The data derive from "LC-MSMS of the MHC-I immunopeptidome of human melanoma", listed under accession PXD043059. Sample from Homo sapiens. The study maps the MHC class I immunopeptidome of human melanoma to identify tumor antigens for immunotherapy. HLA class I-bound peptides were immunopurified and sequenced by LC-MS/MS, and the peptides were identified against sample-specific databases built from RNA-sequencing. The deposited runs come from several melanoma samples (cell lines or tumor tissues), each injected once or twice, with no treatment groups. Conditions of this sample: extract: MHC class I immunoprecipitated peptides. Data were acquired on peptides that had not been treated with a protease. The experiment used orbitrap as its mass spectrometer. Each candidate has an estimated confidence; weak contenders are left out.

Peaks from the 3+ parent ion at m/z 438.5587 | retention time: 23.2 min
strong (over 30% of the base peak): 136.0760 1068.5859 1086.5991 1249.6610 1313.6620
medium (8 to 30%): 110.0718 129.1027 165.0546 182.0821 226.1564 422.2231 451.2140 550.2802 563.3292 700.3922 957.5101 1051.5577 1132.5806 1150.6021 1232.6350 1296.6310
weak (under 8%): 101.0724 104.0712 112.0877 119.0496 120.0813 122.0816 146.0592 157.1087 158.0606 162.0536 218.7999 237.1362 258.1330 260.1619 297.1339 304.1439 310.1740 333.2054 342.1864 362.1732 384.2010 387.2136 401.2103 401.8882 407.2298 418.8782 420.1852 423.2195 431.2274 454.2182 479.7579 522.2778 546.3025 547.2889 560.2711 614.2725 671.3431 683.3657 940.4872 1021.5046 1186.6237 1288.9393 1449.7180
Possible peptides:
  RM[+15.9949]FYHRPKY (confident, 99%)
Chemical formula: C61H88N18O13S
Error: +3.3 ppm
Intensity explained: 51%
Backbone bonds with an ion: 7 of 8
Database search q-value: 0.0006
Protein: ATP-binding cassette sub-family D member 1 (ABCD1, P33897)
Neutral mass: 1312.654 Da
Order not fixed by the main ion series: R1-M2
Fragment matches: H immonium at 110.07; R-NH3 immonium at 112.09; F immonium at 120.08; Y immonium at 136.08; y_1 at 182.08; b_2 at 304.14; y_2 at 310.17; y_5-NH3^2 at 342.19; b_3-CH4SO at 387.21; y_3 at 407.23; a_3 at 423.22; b_3 at 451.21; b_6^2 at 454.22; y_4-NH3 at 546.30; b_4-CH4SO at 550.28; y_4 at 563.33; b_4 at 614.27; y_5-NH3 at 683.37; y_5 at 700.39; b_7-CH4SO at 940.49; b_8-CH4SO at 1068.59; b_8 at 1132.58; precursor at 1313.66